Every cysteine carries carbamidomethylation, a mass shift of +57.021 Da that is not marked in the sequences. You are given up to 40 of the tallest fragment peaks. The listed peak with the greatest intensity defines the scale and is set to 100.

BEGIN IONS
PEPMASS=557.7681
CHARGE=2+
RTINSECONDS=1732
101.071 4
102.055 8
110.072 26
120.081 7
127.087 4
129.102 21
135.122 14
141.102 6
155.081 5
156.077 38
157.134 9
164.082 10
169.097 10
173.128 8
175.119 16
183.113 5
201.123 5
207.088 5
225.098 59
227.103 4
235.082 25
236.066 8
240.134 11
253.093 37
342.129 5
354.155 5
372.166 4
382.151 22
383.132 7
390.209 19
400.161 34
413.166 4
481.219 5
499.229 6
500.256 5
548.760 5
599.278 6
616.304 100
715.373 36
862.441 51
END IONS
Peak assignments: {"175.119": "y1", "390.209": "y4", "616.304": "y6", "715.373": "y7", "862.441": "y8", "500.256": "y9²⁺", "253.093": "b2", "400.161": "b3", "499.229": "b4", "599.278": "y6-NH3", "235.082": "b2-H2O", "236.066": "b2-NH3", "382.151": "b3-H2O", "383.132": "b3-NH3", "481.219": "b4-H2O", "225.098": "a2", "372.166": "a3", "548.760": "p-H2O²⁺", "227.103": "internal PE", "102.055": "immonium E", "110.072": "immonium H", "120.081": "immonium F"}
Peptide matches:
- N(deam)HFVPEAGSR, 99%
PTMs: deamidation on N1
Formula: C48H71N15O16
Monoisotopic mass: 1113.5203 Da
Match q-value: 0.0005
From protein: Collagen alpha-3(VI) chain (Col6a3, E9PWQ3)
Organism: Mus musculus

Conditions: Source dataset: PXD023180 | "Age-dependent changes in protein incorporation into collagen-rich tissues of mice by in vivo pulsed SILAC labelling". Organism: Mus musculus. Sample conditions: treatment: pulsed SILAC heavy lysine diet. The enzyme used for digestion was trypsin. For these spectra the fragmentation method was HCD.